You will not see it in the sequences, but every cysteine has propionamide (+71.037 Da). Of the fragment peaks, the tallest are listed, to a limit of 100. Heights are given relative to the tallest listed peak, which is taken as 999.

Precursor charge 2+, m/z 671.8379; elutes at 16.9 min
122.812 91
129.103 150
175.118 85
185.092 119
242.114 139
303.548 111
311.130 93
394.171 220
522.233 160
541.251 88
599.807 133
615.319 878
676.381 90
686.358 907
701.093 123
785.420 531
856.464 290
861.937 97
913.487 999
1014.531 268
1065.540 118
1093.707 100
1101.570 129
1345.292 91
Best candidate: SGPSTGAVAPANSAR
Confidence in the match: 99%
Other candidates: none found
Modifications: none
Error: -1.8 ppm
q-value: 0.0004
Protein: PDZ and LIM domain 5 (PDLIM5, G3MY19)
Position in protein: 407-421
Taxon: Bos taurus
Specificity: one end was not made by the enzyme
Order taken from the database: S1-G2, P10-A14
Labelled peaks: 175.118 -> y1; 185.092 -> internal PS; 242.114 -> b3; 311.130 -> b4-H2O; 599.807 -> y13²⁺; 615.319 -> y6; 686.358 -> y7; 785.420 -> y8; 856.464 -> y9; 913.487 -> y10; 1014.531 -> y11; 1101.570 -> y12

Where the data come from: Sample from Bos taurus. Recorded for this sample: strain: German Holstein; material: kidney cortex and medulla; medium: total mixed ration, 15% crude protein. Enzyme: trypsin. These spectra were measured on Q Exactive HF.